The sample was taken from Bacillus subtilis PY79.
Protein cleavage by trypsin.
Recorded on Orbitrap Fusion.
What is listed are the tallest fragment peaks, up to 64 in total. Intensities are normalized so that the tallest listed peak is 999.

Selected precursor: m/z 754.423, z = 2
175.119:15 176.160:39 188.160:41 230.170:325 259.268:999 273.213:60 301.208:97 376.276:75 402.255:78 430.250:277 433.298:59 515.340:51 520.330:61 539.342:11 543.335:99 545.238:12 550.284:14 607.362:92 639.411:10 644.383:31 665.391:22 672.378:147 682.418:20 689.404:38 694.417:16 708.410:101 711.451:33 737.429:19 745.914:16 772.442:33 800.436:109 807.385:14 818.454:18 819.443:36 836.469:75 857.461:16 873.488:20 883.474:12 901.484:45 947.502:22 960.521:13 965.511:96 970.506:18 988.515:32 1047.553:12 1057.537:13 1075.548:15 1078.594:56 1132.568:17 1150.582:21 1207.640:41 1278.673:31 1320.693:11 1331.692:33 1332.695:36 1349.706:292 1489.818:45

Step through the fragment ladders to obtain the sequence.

Given a precursor m/z of 754.423 and a charge of 2+, the neutral mass equals 1506.831 Da.

From a start of water plus a proton (19.018), the y ions read from the C-terminal end:
y1 376.276: +357.258 = K(+229.16)
y2 433.298: +57.022 = G
y3 520.330: +87.032 = S
y4 607.362: +87.032 = S
y5 708.410: +101.048 = T
y6 836.469: +128.059 = Q
y7 965.511: +129.042 = E
y8 1078.594: +113.083 = L/I
y9 1207.640: +129.046 = E
Subtract the last y ion from the whole peptide (MH+): 300.20 = A with the terminal +229.16

b series, reading in from the N-terminus, initial value a proton (1.007):
b1 301.208: +300.201 = A with the terminal +229.16
b2 430.250: +129.042 = E
b3 543.335: +113.085 = L/I
b4 672.378: +129.043 = E
b5 800.436: +128.058 = Q
b6 901.484: +101.048 = T
b7 988.515: +87.031 = S
b8 1075.548: +87.033 = S
b9 1132.568: +57.020 = G
Gap from the last b ion to MH+ - H2O: 357.26 = K(+229.16)

The match is the peptide (tmt)-AEIEQTSSGK(tmt). Its calculated mass is 1506.830 Da. The steps do not tell L from I, so the letters chosen there are not shown by the ladders.

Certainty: confident, 99%
Identified fragments:
- tag ion, 230.17
- b2, 430.25
- b4, 672.38
- b5, 800.44
- y5, 708.41
- b3, 543.34
- b1, 301.21
- y7, 965.51
- y4, 607.36
- a2, 402.26
- y1, 376.28
- y6, 836.47
- y3, 520.33
- a1, 273.21
- y2, 433.30
- y8, 1078.59
- a3, 515.34
- b6, 901.48
- y9, 1207.64
- y6-NH3, 819.44
- a5, 772.44
- b7, 988.52
- a4, 644.38
- y7-H2O, 947.50
- a6, 873.49
- y6-H2O, 818.45
- b7-H2O, 970.51
- b9, 1132.57
- parent-NH3++, 745.91
- b8, 1075.55
- a7, 960.52
- b8-H2O, 1057.54
- b6-H2O, 883.47
- a8, 1047.55